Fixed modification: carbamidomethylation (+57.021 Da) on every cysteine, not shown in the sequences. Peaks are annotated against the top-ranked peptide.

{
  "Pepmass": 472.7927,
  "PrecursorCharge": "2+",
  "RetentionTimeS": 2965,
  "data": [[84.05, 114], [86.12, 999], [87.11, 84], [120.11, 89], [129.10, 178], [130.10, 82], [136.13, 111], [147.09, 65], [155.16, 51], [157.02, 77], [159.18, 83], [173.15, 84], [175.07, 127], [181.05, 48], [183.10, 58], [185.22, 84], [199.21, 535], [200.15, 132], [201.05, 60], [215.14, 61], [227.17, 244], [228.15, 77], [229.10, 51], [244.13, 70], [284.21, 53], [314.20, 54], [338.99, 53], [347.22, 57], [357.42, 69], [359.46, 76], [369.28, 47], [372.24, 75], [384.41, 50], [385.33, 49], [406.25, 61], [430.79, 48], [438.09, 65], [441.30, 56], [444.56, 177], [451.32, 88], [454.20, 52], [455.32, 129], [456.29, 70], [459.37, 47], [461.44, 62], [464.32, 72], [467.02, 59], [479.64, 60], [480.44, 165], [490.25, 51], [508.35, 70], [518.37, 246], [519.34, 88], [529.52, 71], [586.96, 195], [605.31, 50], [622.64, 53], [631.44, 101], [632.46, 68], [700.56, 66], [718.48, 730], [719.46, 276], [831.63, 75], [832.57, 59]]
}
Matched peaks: y1-H2O at 129.10 | y1 at 147.09 | a2 at 199.21 | b2 at 227.17 | b3 at 314.20 | y3 at 347.22 | y4 at 461.44 | y5 at 518.37 | y5 isotope at 519.34 | y6 at 631.44 | y7-H2O at 700.56 | y7 at 718.48 | y7 isotope at 719.46 | y8 at 831.63
Proposed peptides:
1. LLSLGNSLK [good]
2. LLLSKGADK [speculative]
The evidence is split between these peptides.
Mods: none
Formula: C42H77N11O13
Theoretical neutral mass: 943.5702 Da
Precursor mass error: +0.7 ppm
Share of listed intensity explained: 37%
Bonds covered: 7 of 8
Neutral mass: 943.571 Da
Order taken from the database: S7-L8

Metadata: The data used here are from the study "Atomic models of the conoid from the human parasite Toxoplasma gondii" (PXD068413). The biological material was derived from Toxoplasma gondii. The enzyme used for digestion was trypsin. Instrument used: Orbitrap Eclipse. Low-resolution MS/MS; allow 0.5 m/z on fragment masses.